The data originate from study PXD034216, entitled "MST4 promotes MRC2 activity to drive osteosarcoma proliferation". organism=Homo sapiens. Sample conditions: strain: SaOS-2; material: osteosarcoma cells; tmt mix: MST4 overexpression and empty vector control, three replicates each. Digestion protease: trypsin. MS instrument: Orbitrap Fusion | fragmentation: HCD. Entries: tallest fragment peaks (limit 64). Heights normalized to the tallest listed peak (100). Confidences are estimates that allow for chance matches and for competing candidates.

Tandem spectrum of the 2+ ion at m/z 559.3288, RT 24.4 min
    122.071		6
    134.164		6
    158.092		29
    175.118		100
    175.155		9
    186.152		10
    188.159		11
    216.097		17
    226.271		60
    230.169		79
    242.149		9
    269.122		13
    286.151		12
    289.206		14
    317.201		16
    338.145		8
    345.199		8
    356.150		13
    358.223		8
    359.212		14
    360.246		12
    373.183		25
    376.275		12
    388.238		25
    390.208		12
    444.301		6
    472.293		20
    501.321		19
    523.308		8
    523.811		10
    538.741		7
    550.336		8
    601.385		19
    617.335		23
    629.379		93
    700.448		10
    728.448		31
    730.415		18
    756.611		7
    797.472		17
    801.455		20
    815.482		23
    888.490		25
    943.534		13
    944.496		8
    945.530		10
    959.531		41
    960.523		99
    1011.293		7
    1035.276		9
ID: [+229.1629]-SALGAVSQR 0.99
Calculated monoisotopic mass: 1116.6454 Da | Matched intensity: 59% | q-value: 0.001 | Source protein: Protein PIMREG (PIMREG, Q9BSJ6) | Taxon: Homo sapiens
Annotated peaks:
m/z 158.09: y_1-NH3
m/z 175.12: y_1
m/z 216.10: int(SQ)
m/z 230.17: tag ion
m/z 242.15: int(ALG)
m/z 286.15: y_2-NH3
m/z 289.21: a_1
m/z 317.20: b_1
m/z 360.25: a_2
m/z 373.18: y_3-NH3
m/z 388.24: b_2
m/z 390.21: y_3
m/z 501.32: b_3
m/z 601.39: a_5
m/z 617.34: y_6
m/z 629.38: b_5
m/z 700.45: a_6
m/z 728.45: b_6
m/z 730.42: y_7
m/z 797.47: b_7-H2O
m/z 801.46: y_8
m/z 815.48: b_7
m/z 943.53: b_8